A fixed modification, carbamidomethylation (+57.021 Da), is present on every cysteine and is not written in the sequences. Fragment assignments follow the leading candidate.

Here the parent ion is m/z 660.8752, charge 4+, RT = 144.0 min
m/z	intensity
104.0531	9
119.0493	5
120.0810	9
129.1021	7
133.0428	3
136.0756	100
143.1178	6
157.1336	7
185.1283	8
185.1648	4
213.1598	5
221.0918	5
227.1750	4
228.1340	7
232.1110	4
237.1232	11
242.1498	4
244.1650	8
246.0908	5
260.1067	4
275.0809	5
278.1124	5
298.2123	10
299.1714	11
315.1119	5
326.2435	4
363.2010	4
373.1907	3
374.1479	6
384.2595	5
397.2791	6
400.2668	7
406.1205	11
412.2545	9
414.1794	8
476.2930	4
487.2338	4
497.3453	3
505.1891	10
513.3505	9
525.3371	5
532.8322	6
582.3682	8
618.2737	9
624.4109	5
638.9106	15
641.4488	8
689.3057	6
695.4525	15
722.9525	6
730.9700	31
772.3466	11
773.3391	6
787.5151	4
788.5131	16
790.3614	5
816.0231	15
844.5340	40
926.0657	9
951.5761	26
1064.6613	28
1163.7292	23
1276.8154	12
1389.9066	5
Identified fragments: 244.1650 -> y2+, 400.2668 -> y3+, 513.3505 -> y4+, 641.4488 -> y5+, 788.5131 -> y6+, 951.5761 -> y7+, 476.2930 -> y7++, 1064.6613 -> y8+, 532.8322 -> y8++, 1163.7292 -> y9+, 582.3682 -> y9++, 1276.8154 -> y10+, 638.9106 -> y10++, 1389.9066 -> y11+, 695.4525 -> y11++, 730.9700 -> y12++, 787.5151 -> y13++, 816.0231 -> y14++, 844.5340 -> y15++, 926.0657 -> y16++, 246.0908 -> b2+, 406.1205 -> b3+, 505.1891 -> b4+, 618.2737 -> b5+, 689.3057 -> b6+, 790.3614 -> b7+, 129.1021 -> y1-H2O+, 772.3466 -> b7-H2O+, 773.3391 -> b7-NH3+, 157.1336 -> internal LA-CO, 185.1283 -> internal LA, 185.1648 -> internal VL-CO, 213.1598 -> internal VL, 221.0918 -> internal YG, 227.1750 -> internal LL, 228.1340 -> internal GGI, 232.1110 -> internal CV-CO, 242.1498 -> internal GIA, 260.1067 -> internal CV, 275.0809 -> internal NC, 278.1124 -> internal YGG, 298.2123 -> internal IAL, 299.1714 -> internal GGIA, 326.2435 -> internal LLV, 373.1907 -> internal CVL, 374.1479 -> internal NCV, 397.2791 -> internal ALLV, 487.2338 -> internal NCVL, 104.0531 -> imm(M), 120.0810 -> imm(F), 133.0428 -> imm(C(cam)), 136.0756 -> imm(Y)
Top candidate: MNCVLATYGGIALLVLYFKLRPK
Reliability: confident, 99%
Runners-up: none in contention
Mods: only the fixed ones | Precursor mass error: +0.8 ppm | Explained intensity: 89% | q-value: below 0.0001 | Organism: Mus musculus | Order not shown by the fragments: M1-N2, P22-K23

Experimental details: Taxon: Mus musculus. Recorded for this sample: genotype: wild type; material: heart; extract: integral membrane fraction (carbonate-extracted); time: adult. Digestion: trypsin.